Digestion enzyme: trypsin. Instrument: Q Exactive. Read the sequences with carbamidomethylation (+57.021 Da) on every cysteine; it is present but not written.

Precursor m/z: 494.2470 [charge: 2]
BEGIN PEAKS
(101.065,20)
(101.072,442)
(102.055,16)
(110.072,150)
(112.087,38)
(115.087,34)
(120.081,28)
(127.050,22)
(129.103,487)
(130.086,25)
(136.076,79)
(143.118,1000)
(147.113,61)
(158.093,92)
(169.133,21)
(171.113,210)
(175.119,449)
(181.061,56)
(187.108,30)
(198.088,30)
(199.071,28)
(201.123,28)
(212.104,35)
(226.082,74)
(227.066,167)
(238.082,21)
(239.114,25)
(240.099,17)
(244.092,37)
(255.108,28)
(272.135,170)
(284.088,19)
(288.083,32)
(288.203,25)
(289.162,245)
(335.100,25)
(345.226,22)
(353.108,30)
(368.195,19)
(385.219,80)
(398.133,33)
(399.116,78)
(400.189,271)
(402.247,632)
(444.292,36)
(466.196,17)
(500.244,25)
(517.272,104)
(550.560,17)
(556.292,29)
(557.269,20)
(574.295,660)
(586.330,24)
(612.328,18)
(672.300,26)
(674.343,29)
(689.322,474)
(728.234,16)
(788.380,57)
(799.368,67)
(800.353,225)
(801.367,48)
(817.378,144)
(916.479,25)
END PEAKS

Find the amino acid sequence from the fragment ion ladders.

Neutral precursor mass: 986.479 Da, from m/z 494.2470 at charge 2+.

From the C-terminus, the y series, with water plus one proton (19.018) as its origin:
y1 175.119: +156.101 = R
y2 289.162: +114.043 = N
y3 402.247: +113.085 = L/I
y4 517.272: +115.025 = D
y5 574.295: +57.023 = G
y6 689.322: +115.027 = D
y7 817.378: +128.056 = Q
Delta (MH+ - last y): 170.11 = a gap that may be A + V, or G + L/I (this step gives no order)

What the steps support is (170.11 Da)QDGDLNR; they leave the rest open. Any L could be I.

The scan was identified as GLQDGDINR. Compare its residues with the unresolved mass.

- GL: calculated 170.106, observed 170.11
The whole peptide comes to 986.478 Da, against 986.479 measured.

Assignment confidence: 0.99
Fragment assignments:
mz,ion
101.07,imm. Q
112.09,imm. R-NH3
143.12,a(2)
158.09,y(1)-NH3
171.11,b(2)
175.12,y(1)
244.09,internal QD
272.14,y(2)-NH3
288.08,internal DGD
289.16,y(2)
385.22,y(3)-NH3
400.19,y(7)-H2O++
402.25,y(3)
500.24,y(4)-NH3
517.27,y(4)
557.27,y(5)-NH3
574.30,y(5)
672.30,y(6)-NH3
689.32,y(6)
799.37,y(7)-H2O
800.35,y(7)-NH3
817.38,y(7)